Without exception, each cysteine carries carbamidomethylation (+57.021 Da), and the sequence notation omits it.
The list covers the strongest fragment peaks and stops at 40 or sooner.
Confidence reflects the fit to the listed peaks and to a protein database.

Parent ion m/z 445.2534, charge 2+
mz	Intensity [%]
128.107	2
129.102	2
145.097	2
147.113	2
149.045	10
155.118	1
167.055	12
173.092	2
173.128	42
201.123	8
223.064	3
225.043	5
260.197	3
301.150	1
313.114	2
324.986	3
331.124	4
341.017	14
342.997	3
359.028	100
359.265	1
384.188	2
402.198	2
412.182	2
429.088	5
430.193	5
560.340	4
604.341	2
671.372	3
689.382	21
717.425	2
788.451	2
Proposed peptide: TVESNVLK, probability 0.99
Modified residues: none
Elemental formula: C38H68N10O14
Precursor error: +0.7 ppm
Explained intensity: 37%
Cleavages seen: 6 of 7
Source protein: ATP synthase subunit 4 (A0A0F7SI46)
Residues: 199-206
Taxon: Phaffia rhodozyma
Precursor neutral mass: 888.492 Da
Residues whose order the peaks leave open: S4-N5
Interpreted peaks:
147.113	y1 +K
260.197	y2 +L
359.265	y3 +V
560.340	y5 +SN
689.382	y6 +E
788.451	y7 +V
201.123	b2 +TV
129.102	y1-H2O
671.372	y6-H2O
173.128	a2
301.150	internal SNV
313.114	internal ESN-H2O
331.124	internal ESN
430.193	internal VESN

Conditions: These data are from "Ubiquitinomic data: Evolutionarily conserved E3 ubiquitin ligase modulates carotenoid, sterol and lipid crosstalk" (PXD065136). The sample is from Phaffia rhodozyma. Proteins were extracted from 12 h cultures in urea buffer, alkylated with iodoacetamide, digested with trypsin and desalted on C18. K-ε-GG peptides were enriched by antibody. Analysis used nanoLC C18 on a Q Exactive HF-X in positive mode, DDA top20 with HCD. Experimental condition: strain: CBS 6938; genotype: wild type; material: cells; time: 12 h culture; extract: K-ε-GG ubiquitin remnant peptide enrichment. Digestion was done with trypsin. Spectra from Q Exactive HF-X, fragmentation method HCD.